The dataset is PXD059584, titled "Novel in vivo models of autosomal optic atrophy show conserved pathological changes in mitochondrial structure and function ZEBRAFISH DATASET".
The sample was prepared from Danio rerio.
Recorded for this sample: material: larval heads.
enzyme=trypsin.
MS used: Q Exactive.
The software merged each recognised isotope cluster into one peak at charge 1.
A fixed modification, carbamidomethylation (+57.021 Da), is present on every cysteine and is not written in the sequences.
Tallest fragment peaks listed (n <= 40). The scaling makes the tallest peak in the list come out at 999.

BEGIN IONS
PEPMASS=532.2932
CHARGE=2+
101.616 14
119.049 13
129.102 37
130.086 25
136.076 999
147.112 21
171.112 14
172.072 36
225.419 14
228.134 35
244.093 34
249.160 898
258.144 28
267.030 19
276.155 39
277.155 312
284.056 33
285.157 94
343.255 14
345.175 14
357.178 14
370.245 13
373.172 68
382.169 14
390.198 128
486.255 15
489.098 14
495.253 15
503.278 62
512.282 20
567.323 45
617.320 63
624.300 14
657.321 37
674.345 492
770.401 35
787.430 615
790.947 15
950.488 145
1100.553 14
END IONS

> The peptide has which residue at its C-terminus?
The residue is lysine (K).

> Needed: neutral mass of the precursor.
A neutral mass of 1062.572 Da follows from (m/z − 1.00728) × 2.

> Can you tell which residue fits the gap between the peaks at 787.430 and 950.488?
Spacing 163.058 -> tyrosine (Y), residue mass 163.063.

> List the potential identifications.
{"LYIGNLNEK": "99%"}

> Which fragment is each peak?
129.102 y1-H2O, 130.086 y1-NH3, 136.076 Y immonium, 147.112 y1, 171.112 internal IG, 172.072 internal GN, 228.134 internal NL, 244.093 internal NE, 249.160 a2, 258.144 y2-H2O, 276.155 y2, 277.155 b2, 285.157 internal IGN, 357.178 internal LNE, 373.172 y3-NH3, 390.198 y3, 486.255 y4-NH3, 503.278 y4, 617.320 y5, 657.321 y6-NH3, 674.345 y6, 770.401 y7-NH3, 787.430 y7, 950.488 y8

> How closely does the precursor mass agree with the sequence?
Calculated m/z 532.2928 implies an error of +0.8 ppm.

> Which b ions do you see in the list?
b2.